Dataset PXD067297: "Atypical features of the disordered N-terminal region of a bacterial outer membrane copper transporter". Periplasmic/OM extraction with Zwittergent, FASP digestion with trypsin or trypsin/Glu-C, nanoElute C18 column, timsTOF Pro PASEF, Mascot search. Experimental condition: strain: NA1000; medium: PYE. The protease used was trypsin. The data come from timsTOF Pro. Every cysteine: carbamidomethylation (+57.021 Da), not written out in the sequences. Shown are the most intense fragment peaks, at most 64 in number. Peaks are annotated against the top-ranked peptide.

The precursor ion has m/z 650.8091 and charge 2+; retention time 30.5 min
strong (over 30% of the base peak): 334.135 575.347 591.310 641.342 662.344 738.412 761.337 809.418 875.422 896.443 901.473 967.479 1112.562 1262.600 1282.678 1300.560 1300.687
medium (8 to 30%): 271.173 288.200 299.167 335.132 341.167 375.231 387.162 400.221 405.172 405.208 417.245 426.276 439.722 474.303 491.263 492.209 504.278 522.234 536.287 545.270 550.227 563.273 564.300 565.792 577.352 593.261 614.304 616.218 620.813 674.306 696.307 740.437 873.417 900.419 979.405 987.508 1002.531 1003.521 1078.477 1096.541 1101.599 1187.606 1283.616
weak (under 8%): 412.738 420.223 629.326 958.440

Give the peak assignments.
417.245  y4+
504.278  y5+
591.310  y6+
662.344  y7+
809.418  y8+
405.208  y8++
896.443  y9+
967.479  y10+
334.135  b3+
405.172  b4+
492.209  b5+
400.221  y4-NH3+
439.722  y9-H2O++
1096.541  y11-H2O+
387.162  b4-H2O+

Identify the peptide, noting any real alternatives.
DAFASFASSGVNK - 99%